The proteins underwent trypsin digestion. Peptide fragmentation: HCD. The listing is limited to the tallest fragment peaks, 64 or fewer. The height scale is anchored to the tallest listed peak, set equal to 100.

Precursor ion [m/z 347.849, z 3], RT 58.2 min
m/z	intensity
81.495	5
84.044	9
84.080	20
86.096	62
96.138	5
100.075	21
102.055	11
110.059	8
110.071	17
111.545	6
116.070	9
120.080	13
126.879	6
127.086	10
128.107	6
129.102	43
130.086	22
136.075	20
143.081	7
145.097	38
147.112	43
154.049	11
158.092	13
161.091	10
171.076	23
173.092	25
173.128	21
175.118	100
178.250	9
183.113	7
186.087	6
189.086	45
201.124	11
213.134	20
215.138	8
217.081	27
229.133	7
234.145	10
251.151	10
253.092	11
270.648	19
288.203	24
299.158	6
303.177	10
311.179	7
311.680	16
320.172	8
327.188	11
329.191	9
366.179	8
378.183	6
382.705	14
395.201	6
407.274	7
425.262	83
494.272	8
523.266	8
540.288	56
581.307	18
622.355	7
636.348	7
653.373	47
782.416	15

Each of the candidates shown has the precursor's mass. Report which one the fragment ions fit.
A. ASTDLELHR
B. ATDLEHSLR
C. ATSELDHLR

Pick C, ATSELDHLR.

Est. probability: 99%
Labelled peaks: {"175.118": "y1", "425.262": "y3", "86.096": "immonium L/I", "540.288": "y4", "653.373": "y5", "189.086": "int TS", "145.097": "a2", "217.081": "int SE", "173.092": "b2", "288.203": "y2", "171.076": "int TS-H2O", "213.134": "y3++", "270.648": "y4++", "110.071": "immonium H", "782.416": "y6", "382.705": "y6-H2O++", "158.092": "y1-NH3", "253.092": "int DH", "327.188": "y5++", "102.055": "immonium E", "161.091": "int TS-CO", "251.151": "int HL", "84.044": "immonium E-H2O", "366.179": "int LDH", "523.266": "y4-NH3", "636.348": "y5-NH3"}